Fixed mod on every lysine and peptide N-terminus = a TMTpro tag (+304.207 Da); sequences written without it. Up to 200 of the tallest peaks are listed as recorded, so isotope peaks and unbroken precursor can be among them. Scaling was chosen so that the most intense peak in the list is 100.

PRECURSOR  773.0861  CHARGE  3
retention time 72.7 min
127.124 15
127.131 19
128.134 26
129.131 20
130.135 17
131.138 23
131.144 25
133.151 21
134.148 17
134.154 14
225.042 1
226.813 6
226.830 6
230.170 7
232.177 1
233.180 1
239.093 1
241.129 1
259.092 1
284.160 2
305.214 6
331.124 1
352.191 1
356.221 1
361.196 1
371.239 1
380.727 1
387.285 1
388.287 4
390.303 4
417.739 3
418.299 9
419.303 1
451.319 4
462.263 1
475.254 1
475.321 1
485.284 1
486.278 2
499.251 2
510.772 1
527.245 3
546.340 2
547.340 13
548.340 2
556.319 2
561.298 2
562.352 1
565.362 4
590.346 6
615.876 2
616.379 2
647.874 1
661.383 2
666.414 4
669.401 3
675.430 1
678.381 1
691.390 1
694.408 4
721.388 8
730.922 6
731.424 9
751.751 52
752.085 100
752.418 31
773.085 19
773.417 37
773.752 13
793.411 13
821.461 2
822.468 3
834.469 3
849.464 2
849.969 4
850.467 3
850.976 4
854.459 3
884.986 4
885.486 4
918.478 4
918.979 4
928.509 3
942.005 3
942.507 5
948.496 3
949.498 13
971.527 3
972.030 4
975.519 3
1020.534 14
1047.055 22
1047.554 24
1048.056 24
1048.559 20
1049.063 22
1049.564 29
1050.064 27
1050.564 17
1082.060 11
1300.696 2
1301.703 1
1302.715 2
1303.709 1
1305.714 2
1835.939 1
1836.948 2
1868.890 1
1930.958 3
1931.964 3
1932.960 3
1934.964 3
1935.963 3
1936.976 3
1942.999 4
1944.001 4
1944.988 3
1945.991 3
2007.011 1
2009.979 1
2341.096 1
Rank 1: IEMDTEKELANLM(+15.99)R
Confidence: strong
Other candidates: none close
Molecular formula: C86[13C]14H171N21[15N]4O32S2
Calculated monoisotopic mass: 2316.2314 Da
Precursor error: +2.2 ppm
Intensity explained: 57%
Backbone bonds with an ion: 8 of 13
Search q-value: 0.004
Source protein: Glycine cleavage system H protein (gcvH, A0A1Z3NBC6)
Position in protein: 105-118
Measured neutral mass: 2316.236 Da
Residues whose order the peaks leave open: T5-E6, K7-L9, L12-R14
Fragment annotation: 752.09 [prec-CH4SO 3+ 13C], 751.75 [prec-CH4SO 3+], 773.42 [prec 3+ 13C], 752.42 [prec-CH4SO 3+ 13C2], 128.13 [reporter], 131.14 [reporter], 131.14 [reporter], 133.15 [reporter], 129.13 [reporter], 127.13 [reporter], 773.09 [prec 3+], 130.14 [reporter], 134.15 [reporter], 127.12 [reporter], 134.15 [reporter], 547.34 [b2], 773.75 [prec 3+ 13C2], 793.41 [b4], 418.30 [b1], 305.21 [tag ion], 942.51 [b11 2+ 13C], 850.98 [b9 2+ 13C3], 885.49 [b10 2+ 13C], 390.30 [a1], 849.97 [b9 2+ 13C], 884.99 [b10 2+], 669.40 [y6-CH4SO], 850.47 [b9 2+ 13C2], 942.01 [b11 2+], 849.46 [b9 2+], 616.38 [y8-CH4SO 2+ 13C], 615.88 [y8-CH4SO 2+], 556.32 [y5-CH4SO], 1836.95 [y13-CH4SO 13C], 548.34 [b2 13C], 485.28 [y4-CH4SO], 419.30 [b1 13C], 647.87 [y8 2+], 678.38 [b3], 1835.94 [y13-CH4SO], 371.24 [y3-CH4SO]

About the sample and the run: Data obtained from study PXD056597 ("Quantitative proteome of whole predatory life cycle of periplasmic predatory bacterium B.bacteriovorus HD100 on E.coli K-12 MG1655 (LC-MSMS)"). The biological source of the sample is Bdellovibrio bacteriovorus HD100. Conditions of this sample: strain: HD100 and K-12 MG1655; material: cell pellet; genotype: wild type; medium: Ca/HEPES buffer. Peptides were generated by digestion with trypsin. Source instrument: Orbitrap Fusion Lumos.